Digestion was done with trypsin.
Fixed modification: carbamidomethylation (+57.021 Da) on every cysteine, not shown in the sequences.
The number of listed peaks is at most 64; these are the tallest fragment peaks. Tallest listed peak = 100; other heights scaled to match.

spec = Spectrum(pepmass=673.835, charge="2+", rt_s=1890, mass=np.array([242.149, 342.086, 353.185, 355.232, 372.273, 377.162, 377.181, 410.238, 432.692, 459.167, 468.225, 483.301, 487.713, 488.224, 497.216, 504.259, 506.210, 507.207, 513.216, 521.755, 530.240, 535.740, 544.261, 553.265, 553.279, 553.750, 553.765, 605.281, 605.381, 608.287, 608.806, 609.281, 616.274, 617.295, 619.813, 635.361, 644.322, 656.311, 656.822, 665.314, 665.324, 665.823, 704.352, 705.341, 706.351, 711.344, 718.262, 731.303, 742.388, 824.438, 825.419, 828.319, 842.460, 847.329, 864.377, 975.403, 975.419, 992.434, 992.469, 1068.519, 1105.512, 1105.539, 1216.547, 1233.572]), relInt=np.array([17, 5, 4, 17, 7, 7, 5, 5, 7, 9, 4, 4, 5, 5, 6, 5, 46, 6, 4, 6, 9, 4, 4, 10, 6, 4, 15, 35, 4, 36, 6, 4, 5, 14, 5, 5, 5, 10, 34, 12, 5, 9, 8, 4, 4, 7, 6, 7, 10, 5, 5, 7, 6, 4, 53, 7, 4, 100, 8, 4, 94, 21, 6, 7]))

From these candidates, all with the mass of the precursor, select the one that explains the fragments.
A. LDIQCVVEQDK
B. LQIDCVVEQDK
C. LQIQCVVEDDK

Candidate C, LQIQCVVEDDK.

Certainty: 99%
Peak identities:
- y8, 992.434
- y9, 1105.512
- y7, 864.377
- y4, 506.210
- y10-H2O++, 608.287
- y5, 605.281
- b3, 355.232
- b2, 242.149
- y10++, 617.295
- y9++, 553.265
- b6, 742.388
- internal QIQC, 530.240
- y6, 704.352
- y10, 1233.572
- y8-NH3, 975.403
- y3, 377.162
- y7++, 432.692
- y10-NH3, 1216.547
- y8-H2O++, 487.713
- prec-NH3++, 665.324
- b7-NH3, 824.438
- b9-NH3, 1068.519
- b4, 483.301
- y9-H2O++, 544.261